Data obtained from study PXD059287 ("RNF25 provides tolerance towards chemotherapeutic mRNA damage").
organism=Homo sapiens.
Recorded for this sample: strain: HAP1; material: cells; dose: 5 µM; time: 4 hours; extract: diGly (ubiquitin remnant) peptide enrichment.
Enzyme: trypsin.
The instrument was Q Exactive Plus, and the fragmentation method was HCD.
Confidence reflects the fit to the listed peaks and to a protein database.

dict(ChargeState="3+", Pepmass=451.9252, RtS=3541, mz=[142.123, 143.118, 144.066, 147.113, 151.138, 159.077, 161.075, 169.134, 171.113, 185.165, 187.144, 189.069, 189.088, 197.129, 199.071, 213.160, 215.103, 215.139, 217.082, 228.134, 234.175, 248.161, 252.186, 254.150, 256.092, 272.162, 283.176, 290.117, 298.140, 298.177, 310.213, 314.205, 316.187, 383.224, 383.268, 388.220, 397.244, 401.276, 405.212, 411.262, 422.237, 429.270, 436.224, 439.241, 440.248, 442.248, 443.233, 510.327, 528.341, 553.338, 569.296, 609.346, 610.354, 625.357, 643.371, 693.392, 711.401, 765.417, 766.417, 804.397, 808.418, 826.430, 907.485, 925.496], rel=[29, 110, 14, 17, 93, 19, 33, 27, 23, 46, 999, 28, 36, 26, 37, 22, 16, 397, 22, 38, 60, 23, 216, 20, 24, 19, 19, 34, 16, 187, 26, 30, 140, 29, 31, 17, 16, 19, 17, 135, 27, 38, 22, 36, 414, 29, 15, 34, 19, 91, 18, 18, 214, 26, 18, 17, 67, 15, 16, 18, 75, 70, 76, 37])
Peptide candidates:
1. TLTIVDTGIGMTK(+4) - 50%
2. TLTLVDTGIGMTK(+4) - 50%
Interpreted peaks, assuming the first: 143.12 is int. GI-CO; 151.14 is y1; 159.08 is int. TG; 161.08 is int. GM-CO; 171.11 is int. GI; 185.17 is int. IV-CO; 187.14 is a2; 189.07 is int. GM; 189.09 is int. DT-CO; 197.13 is b2-H2O; 199.07 is int. DT-H2O; 213.16 is int. IV; 215.10 is int. VD; 215.14 is b2; 217.08 is int. DT; 228.13 is int. GIG; 234.18 is y2-H2O; 252.19 is y2; 254.15 is int. TGI-H2O; 272.16 is int. TGI; 290.12 is int. GMT; 298.18 is b3-H2O; 316.19 is b3; 383.22 is y3; 401.28 is a4; 411.26 is b4-H2O; 422.24 is y4-H2O; 429.27 is b4; 440.25 is y4; 510.33 is b5-H2O; 528.34 is b5; 553.34 is y5; 610.35 is y6; 625.36 is b6-H2O; 643.37 is b6; 693.39 is y7-H2O; 711.40 is y7; 808.42 is y8-H2O; 826.43 is y8; 907.49 is y9-H2O; 925.50 is y9